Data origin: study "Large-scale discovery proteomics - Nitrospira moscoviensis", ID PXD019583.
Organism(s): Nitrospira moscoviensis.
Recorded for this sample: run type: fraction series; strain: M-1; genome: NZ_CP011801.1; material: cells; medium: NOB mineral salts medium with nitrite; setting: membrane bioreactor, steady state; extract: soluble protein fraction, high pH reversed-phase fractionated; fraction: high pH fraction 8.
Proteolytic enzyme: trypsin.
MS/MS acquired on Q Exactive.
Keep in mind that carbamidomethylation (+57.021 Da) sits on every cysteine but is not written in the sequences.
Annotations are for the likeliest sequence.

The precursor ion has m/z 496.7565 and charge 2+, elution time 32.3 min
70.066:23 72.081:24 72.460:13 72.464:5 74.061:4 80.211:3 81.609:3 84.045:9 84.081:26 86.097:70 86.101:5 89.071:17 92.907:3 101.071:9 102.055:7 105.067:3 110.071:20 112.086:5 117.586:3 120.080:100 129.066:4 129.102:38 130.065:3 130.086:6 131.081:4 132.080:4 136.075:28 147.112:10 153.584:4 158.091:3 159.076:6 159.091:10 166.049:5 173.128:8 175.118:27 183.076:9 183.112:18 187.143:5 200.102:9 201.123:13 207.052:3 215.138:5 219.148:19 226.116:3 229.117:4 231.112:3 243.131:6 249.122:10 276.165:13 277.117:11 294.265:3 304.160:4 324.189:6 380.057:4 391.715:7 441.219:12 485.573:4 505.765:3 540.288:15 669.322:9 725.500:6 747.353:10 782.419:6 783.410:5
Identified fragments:
| m/z | ion |
|---|---|
| 175.118 | y1 +R |
| 304.160 | y2 +E |
| 441.219 | y3 +H |
| 540.288 | y4 +V |
| 669.322 | y5 +E |
| 782.419 | y6 +L |
| 391.715 | y6(2+) |
| 324.189 | b3 +(pyro)-QVL |
| 158.091 | y1-NH3 |
| 84.045 | a1 |
| 183.112 | a2 |
| 72.081 | immonium V |
| 86.097 | immonium L/I |
| 101.071 | immonium Q |
| 102.055 | immonium E |
| 110.071 | immonium H |
| 112.086 | immonium R-NH3 |
Match: (pyro)-QVLEVHER
Confidence: 0.90
PTMs: cyclisation to pyroglutamate on the N-terminus
Formula: C43H69N13O14
Calculated monoisotopic mass: 991.5087 Da
Mass error: -10.3 ppm
Matched intensity: 34%
Cleavages seen: 6 of 7
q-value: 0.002
Precursor neutral mass: 991.498 Da